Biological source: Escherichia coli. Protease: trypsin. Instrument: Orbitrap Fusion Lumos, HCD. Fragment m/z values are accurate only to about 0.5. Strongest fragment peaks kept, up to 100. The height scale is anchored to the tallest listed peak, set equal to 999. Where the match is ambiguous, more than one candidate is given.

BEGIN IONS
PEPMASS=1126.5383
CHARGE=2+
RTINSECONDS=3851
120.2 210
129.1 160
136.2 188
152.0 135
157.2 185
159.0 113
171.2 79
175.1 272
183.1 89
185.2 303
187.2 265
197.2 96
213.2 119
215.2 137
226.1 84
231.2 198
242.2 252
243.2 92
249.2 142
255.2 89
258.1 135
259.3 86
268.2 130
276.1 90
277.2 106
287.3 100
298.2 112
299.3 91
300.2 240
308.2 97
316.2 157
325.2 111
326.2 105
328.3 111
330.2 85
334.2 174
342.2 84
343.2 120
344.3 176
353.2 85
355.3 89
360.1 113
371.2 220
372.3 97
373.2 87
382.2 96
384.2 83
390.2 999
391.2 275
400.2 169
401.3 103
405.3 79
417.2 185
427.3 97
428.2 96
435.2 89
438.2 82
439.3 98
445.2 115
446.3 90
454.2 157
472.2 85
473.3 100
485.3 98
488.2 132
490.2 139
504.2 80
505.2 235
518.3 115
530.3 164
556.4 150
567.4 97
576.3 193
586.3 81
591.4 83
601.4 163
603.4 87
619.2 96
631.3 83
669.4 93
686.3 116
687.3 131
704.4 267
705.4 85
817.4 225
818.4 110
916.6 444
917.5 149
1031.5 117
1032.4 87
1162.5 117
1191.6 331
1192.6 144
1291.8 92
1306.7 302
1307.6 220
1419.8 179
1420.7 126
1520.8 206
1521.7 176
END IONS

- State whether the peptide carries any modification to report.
  Yes (carbamidomethylation on C11).

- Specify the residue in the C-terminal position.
  Arginine, R.

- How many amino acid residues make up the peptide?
  It contains 21 residues.

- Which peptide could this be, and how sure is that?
  ALGEFTITLDC(+57.02)DVLQADGGTR (high, 90%)

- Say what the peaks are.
  120.2 [Imm-F], 157.2 [a2], 175.1 [y1], 185.2 [b2], 242.2 [b3], 276.1 [y2], 316.2 [y3-NH3], 343.2 [a4], 353.2 [b4-H2O], 371.2 [b4], 390.2 [y4], 391.2 [y4 isotope], 488.2 [y5-NH3], 505.2 [y5], 518.3 [b5], 576.3 [y6], 591.4 [a6], 601.4 [b6-H2O], 619.2 [b6], 686.3 [y7-H2O], 687.3 [y7-NH3], 704.4 [y7], 705.4 [y7 isotope], 817.4 [y8], 818.4 [y8 isotope], 916.6 [y9], 917.5 [y9 isotope], 1031.5 [y10], 1032.4 [y10 isotope], 1191.6 [y11], 1192.6 [y11 isotope], 1306.7 [y12], 1307.6 [y12 isotope], 1419.8 [y13], 1420.7 [y13 isotope], 1520.8 [y14], 1521.7 [y14 isotope]

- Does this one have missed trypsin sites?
  None were missed.